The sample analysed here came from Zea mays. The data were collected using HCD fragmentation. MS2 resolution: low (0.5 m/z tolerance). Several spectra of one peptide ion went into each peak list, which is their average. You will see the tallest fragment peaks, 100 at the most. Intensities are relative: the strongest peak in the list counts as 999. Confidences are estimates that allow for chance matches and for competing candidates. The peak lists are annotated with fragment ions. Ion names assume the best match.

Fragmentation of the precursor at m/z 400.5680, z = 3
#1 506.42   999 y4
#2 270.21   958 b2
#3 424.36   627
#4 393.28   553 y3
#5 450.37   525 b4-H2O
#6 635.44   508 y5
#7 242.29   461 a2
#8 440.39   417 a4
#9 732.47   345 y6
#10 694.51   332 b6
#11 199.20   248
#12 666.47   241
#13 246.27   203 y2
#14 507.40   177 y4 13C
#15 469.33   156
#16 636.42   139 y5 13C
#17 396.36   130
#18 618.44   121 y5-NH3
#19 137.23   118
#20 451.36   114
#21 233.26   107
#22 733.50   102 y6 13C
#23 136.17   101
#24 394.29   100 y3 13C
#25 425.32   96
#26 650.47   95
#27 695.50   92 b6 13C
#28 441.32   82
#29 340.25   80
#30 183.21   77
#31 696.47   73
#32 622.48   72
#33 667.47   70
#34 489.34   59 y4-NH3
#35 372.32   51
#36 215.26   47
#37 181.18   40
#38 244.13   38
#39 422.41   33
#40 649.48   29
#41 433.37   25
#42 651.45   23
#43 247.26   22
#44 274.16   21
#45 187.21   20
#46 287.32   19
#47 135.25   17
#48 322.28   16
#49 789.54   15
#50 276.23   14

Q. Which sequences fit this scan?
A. {"RIPTPELFAR": "almost certain"}

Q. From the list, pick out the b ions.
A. b2 and b6.